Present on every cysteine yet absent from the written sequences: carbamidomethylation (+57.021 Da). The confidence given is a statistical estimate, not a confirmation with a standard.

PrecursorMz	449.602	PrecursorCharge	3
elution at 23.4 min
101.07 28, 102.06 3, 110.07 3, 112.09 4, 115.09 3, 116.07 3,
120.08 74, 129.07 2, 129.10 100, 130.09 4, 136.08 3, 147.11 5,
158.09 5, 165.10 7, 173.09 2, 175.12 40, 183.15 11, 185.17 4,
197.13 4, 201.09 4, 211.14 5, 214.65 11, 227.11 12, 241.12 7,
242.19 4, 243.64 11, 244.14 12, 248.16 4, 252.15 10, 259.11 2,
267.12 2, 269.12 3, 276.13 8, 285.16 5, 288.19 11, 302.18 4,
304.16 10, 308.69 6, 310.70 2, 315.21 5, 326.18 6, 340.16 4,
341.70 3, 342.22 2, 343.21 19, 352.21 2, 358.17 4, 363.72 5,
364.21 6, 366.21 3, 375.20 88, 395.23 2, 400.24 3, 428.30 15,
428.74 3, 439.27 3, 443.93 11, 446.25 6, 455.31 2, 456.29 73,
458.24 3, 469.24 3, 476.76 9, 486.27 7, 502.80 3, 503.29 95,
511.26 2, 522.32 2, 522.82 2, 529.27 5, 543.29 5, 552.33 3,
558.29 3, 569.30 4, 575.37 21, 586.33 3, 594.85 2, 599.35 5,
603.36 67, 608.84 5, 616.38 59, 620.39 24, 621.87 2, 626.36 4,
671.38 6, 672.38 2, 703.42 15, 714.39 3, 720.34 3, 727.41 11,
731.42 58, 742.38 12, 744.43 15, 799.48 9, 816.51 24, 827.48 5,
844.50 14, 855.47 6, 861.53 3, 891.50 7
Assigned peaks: 175.12 [y1], 304.16 [y2], 375.20 [y3], 503.29 [y4], 252.15 [y4(2+)], 616.38 [y5], 308.69 [y5(2+)], 744.43 [y6], 891.50 [y7], 446.25 [y7(2+)], 502.80 [y8(2+)], 552.33 [y9(2+)], 244.14 [b2], 343.21 [b3], 456.29 [b4], 603.36 [b5], 302.18 [b5(2+)], 731.42 [b6], 366.21 [b6(2+)], 844.50 [b7], 522.32 [b9(2+)], 158.09 [y1-17], 358.17 [y3-17], 486.27 [y4-17], 243.64 [y4-17(2+)], 599.35 [y5-17], 727.41 [y6-17], 363.72 [y6-18(2+)], 364.21 [y6-17(2+)], 621.87 [y10-17(2+)], 227.11 [b2-17], 326.18 [b3-17], 439.27 [b4-17], 714.39 [b6-17], 827.48 [b7-17], 315.21 [a3], 428.30 [a4], 575.37 [a5], 703.42 [a6], 816.51 [a7], 443.93 [p-17(3+)], 173.09 [int(AE-28)], 201.09 [int(AE)], 242.19 [int(LK)], 276.13 [int(FQ)], 101.07 [immonium Q], 102.06 [immonium E], 112.09 [immonium R-17], 120.08 [immonium F], 522.82 [b9(2+) iso1]
Proposed peptide: SRVIFQLKAER (99%)
Elemental formula: C60H103N19O16; Theoretical neutral mass: 1345.7830 Da; Matched intensity: 73%; Cleavages seen: 9 of 10; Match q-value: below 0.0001; Observed mass: 1345.784 Da; Stretches of unproven order: S1-R2

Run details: The sample was prepared from Homo sapiens. Recorded for this sample: material: right atrium biopsy; clinical group: mitral valve regurgitation; fraction: 6. Digest: trypsin. Acquisition details: instrument Q Exactive, fragmentation HCD.